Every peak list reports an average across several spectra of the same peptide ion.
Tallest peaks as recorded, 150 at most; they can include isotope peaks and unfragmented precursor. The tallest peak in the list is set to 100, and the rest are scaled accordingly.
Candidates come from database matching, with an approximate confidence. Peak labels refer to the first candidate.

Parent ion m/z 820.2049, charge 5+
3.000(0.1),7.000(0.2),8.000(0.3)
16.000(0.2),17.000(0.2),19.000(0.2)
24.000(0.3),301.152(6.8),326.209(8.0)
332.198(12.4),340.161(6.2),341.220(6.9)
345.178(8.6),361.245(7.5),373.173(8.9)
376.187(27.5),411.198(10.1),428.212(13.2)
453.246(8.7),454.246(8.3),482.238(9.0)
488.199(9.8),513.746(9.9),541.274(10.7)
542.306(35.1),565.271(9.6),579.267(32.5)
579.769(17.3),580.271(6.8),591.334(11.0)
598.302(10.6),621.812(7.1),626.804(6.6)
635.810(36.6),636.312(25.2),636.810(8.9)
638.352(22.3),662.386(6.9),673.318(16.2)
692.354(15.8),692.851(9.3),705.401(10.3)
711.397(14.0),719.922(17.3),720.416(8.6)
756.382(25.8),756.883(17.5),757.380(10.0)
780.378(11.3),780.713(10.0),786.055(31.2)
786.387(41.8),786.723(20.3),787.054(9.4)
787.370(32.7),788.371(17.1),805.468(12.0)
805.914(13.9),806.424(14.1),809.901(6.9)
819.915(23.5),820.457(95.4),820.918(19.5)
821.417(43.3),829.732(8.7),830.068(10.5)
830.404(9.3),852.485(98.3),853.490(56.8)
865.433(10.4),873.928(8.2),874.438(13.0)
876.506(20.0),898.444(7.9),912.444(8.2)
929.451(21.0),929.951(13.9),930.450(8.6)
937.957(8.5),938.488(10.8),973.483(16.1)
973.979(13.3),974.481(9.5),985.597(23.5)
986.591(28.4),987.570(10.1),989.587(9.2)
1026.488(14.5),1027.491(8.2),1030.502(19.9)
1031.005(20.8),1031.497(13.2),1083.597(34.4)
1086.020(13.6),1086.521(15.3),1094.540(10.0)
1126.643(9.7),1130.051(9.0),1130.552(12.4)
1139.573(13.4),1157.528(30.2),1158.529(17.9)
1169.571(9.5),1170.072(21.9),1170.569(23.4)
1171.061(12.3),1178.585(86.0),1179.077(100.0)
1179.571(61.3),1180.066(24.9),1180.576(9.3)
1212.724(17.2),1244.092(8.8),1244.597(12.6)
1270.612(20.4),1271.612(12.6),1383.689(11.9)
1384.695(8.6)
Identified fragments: {"361.245": "y3", "591.334": "y5", "805.468": "y7", "876.506": "y8", "989.587": "y9", "1126.643": "y10", "809.901": "y14++", "873.928": "y15++", "937.957": "y16++", "973.483": "y17++", "1030.502": "y18++", "1094.540": "y19++", "1130.051": "y20++", "1178.585": "y21++", "786.055": "y21+++", "1244.092": "y22++", "829.732": "y22+++", "373.173": "b4", "488.199": "b5", "673.318": "b7", "912.444": "b10", "1026.488": "b12", "513.746": "b12++", "1157.528": "b13", "579.267": "b13++", "1270.612": "b14", "635.810": "b14++", "1383.689": "b15", "692.354": "b15++", "756.382": "b16++", "805.914": "b17++", "1169.571": "b34+++", "929.451": "y16-NH3++", "1086.020": "y19-NH3++", "1170.072": "y21-NH3++", "626.804": "b14-H2O++", "345.178": "a4", "301.152": "DGK internal", "341.220": "LQV internal", "411.198": "PAQN internal", "482.238": "PAQNA internal", "579.769": "b13++ isotope", "580.271": "b13++ 2nd isotope", "636.312": "b14++ isotope", "636.810": "b14++ 2nd isotope", "692.851": "b15++ isotope", "756.883": "b16++ isotope", "757.380": "b16++ 2nd isotope", "786.387": "y21+++ isotope", "786.723": "y21+++ 2nd isotope", "787.054": "y21+++ 3rd isotope", "806.424": "b17++ isotope", "830.068": "y22+++ isotope", "830.404": "y22+++ 2nd isotope", "874.438": "y15++ isotope", "929.951": "y16-NH3++ isotope", "930.450": "y16-NH3++ 2nd isotope", "973.979": "y17++ isotope", "974.481": "y17++ 2nd isotope", "1027.491": "b12 isotope", "1031.005": "y18++ isotope", "1031.497": "y18++ 2nd isotope", "1086.521": "y19-NH3++ isotope", "1130.552": "y20++ isotope", "1158.529": "b13 isotope", "1170.569": "y21-NH3++ isotope", "1171.061": "y21-NH3++ 2nd isotope", "1179.077": "y21++ isotope", "1179.571": "y21++ 2nd isotope", "1180.066": "y21++ 3rd isotope", "1244.597": "y22++ isotope", "1271.612": "b14 isotope", "1384.695": "b15 isotope"}
What it could be:
  TGDVDGKPAAGGMLLQVMPAQNAQQDDFDHLATLTETIK (prob. 0.99)
Elemental formula: C175H282N48O61S2; Calculated monoisotopic mass: 4095.9881 Da; Backbone bonds with an ion: 24 of 38; Source protein: 33 kDa chaperonin (hslO, P0A6Y5); Protein positions: 158-196; Order not shown by the fragments: T1-V4, G6-K7, P8-A10, D26-D29, T33-L34, T35-E36, T37-K39

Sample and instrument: organism=Escherichia coli. Ion dissociation was performed by HCD.